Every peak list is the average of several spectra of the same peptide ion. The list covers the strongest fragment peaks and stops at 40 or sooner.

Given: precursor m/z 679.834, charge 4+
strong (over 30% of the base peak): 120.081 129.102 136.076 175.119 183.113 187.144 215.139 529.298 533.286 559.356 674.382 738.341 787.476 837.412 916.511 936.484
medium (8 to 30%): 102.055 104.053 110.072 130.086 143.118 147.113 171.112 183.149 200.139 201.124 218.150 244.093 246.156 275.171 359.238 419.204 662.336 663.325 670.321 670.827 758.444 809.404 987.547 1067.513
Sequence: VSDHALDVVMFAEAN[+0.9840]EAELDSILAR (confidence 99%)
Mods: deamidation on N15
Formula: C117H186N30O42S
Theoretical neutral mass: 2715.3062 Da
Matched intensity: 58%
From protein: Uronate isomerase (uxaC, P0A8G3)
Position in protein: 236-260
Fragment assignments:
175.119 y1
246.156 y2
359.238 y3
559.356 y5
674.382 y6
787.476 y7
916.511 y8
987.547 y9
738.341 b7
837.412 b8
419.204 b8 2+
936.484 b9
1067.513 b10
809.404 a8
183.113 int(SI-H2O)
201.124 int(SI)
102.055 imm. E
104.053 imm. M
110.072 imm. H
120.081 imm. F

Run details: organism=Escherichia coli. Fragment ions were generated by HCD.